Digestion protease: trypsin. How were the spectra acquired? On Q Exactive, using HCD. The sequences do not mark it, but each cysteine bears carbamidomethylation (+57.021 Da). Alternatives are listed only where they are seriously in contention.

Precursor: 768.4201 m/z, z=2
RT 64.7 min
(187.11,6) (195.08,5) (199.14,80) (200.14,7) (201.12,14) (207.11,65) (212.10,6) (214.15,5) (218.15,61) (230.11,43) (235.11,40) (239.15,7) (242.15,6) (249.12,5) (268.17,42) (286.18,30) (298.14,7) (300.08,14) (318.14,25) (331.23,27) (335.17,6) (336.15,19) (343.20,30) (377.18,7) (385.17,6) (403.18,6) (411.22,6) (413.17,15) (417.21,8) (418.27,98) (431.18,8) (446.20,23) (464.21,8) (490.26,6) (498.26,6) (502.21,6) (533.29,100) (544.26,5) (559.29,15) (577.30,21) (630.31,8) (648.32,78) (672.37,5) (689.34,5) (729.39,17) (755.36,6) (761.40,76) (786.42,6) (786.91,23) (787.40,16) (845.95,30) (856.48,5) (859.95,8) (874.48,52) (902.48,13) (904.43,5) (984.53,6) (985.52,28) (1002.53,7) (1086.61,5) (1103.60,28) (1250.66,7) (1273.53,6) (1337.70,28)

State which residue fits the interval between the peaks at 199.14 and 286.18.
The residue matching the gap of 87.04 is serine (S), residue mass 87.03.

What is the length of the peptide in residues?
14 residues in total.

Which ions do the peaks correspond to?
- y2, 218.15
- y3, 331.23
- y4, 418.27
- y5, 533.29
- y6, 648.32
- y7, 761.40
- y8, 874.48
- y9, 1002.53
- y10, 1103.60
- y11, 1250.66
- y12, 1337.70
- b2, 199.14
- b3, 286.18
- y2-18, 200.14
- y2-17, 201.12
- y6-18, 630.31
- y8-18, 856.48
- y9-18, 984.53
- b3-18, 268.17
- int. VS, 187.11
- int. SF-28, 207.11
- int. TQ-18, 212.10
- int. QL-28, 214.15
- int. TQ, 230.11
- int. SF, 235.11
- int. QL, 242.15
- int. FT, 249.12
- int. SFT-18, 318.14
- int. SFT, 336.15
- int. TQL, 343.20
- int. FTQ, 377.18
- int. IDN[+0.9840]S, 431.18
- int. SFTQ, 464.21
- int. FTQL, 490.26

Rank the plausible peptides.
VVSFTQLIDN[+0.9840]SIAK
Conf.: 99%
Other candidates: none found